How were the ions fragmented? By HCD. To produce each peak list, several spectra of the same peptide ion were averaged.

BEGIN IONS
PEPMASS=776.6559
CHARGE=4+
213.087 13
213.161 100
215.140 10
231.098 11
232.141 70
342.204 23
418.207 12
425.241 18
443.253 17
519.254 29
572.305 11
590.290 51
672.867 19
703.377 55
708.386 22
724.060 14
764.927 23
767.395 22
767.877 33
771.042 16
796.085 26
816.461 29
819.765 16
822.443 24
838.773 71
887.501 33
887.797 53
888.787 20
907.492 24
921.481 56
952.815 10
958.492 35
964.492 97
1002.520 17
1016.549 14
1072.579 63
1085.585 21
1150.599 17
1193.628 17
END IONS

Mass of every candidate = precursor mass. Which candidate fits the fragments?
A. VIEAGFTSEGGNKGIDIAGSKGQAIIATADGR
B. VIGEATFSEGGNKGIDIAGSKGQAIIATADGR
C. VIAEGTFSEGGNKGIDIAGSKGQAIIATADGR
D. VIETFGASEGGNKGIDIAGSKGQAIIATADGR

Answer: D
For the b and y ions, the match counts are 23 for A, 21 for B, 21 for C and 25 for D.

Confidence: very high
Explained peaks: 213.087 int. ET-H2O; 213.161 b2; 231.098 int. ET; 232.141 y2; 342.204 b3; 418.207 y4; 425.241 b4-H2O; 443.253 b4; 519.254 y5; 572.305 b5-H2O; 590.290 y6; 672.867 y14^2; 703.377 y7; 708.386 y15^2; 724.060 y23^3; 764.927 y16^2; 796.085 y25^3; 816.461 y8; 819.765 y26^3; 822.443 y17^2; 838.773 b26^3; 887.501 y9; 887.797 y28^3; 907.492 y19^2; 921.481 y29^3; 964.492 y30^3; 1072.579 y11; 1085.585 y23^2; 1193.628 y25^2